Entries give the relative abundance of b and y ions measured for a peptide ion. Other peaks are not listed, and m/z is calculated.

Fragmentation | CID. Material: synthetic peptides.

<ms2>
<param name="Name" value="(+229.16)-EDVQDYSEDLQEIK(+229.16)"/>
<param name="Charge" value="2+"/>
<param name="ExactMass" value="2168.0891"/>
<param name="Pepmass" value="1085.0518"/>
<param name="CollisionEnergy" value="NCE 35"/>
<masses>359.213 376.276 474.240 489.360 573.308 618.402 701.367 746.461 798.901 816.394 859.545 974.572 979.457 1066.489 1103.615 1190.647 1195.532 1310.559 1353.710 1423.643 1468.737 1551.701 1596.795 1680.744 1695.864 1793.828 1810.891</masses>
<heights>70 230 420 180 140 140 170 100 30 1000 570 220 220 170 50 190 130 520 650 90 130 80 70 150 160 140 50</heights>
<label>"b1" "y1" "b2" "y2" "b3" "y3" "b4" "y4" "y11^2" "b5" "y5" "y6" "b6" "b7" "y7" "y8" "b8" "b9" "y9" "b10" "y10" "b11" "y11" "b12" "y12" "b13" "y13"</label>
</ms2>

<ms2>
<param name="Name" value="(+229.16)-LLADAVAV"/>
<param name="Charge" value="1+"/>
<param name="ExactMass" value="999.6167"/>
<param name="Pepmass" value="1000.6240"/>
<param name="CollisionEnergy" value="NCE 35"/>
<masses>343.254 456.338 527.375 642.402 713.440 812.508 883.545</masses>
<heights>70 130 120 850 760 1000 770</heights>
<label>"b1" "b2" "b3" "b4" "b5" "b6" "b7"</label>
</ms2>

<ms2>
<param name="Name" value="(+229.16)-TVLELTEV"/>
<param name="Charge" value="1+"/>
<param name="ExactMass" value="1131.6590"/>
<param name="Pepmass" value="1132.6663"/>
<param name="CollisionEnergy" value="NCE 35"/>
<masses>331.218 430.286 543.370 672.413 785.497 886.545 1015.587</masses>
<heights>20 110 170 550 610 500 1000</heights>
<label>"b1" "b2" "b3" "b4" "b5" "b6" "b7"</label>
</ms2>

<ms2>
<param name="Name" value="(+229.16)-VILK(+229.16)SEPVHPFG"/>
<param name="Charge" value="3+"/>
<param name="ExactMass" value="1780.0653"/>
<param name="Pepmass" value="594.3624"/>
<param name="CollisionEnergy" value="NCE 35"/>
<masses>223.108 320.160 457.219 564.873 613.840 653.341 662.934 726.924 731.463 1128.739</masses>
<heights>20 180 20 160 50 20 230 10 1000 10</heights>
<label>"y2" "y3" "y4" "b6^2" "y9^2" "y6" "b8^2" "y11^2" "b9^2" "b6"</label>
</ms2>

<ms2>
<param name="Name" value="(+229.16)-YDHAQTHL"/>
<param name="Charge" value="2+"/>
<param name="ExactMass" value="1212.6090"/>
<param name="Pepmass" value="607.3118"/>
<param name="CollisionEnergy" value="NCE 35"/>
<masses>269.161 370.208 393.234 411.199 422.711 473.235 498.267 508.260 541.764 569.304 645.319 706.363 716.357 821.390 844.415 945.463</masses>
<heights>286 182 39 26 104 143 91 766 1000 182 143 506 195 26 520 403</heights>
<label>"y2" "y3" "b1" "y7^2" "b5^2" "b6^2" "y4" "b2" "b7^2" "y5" "b3" "y6" "b4" "y7" "b5" "b6"</label>
</ms2>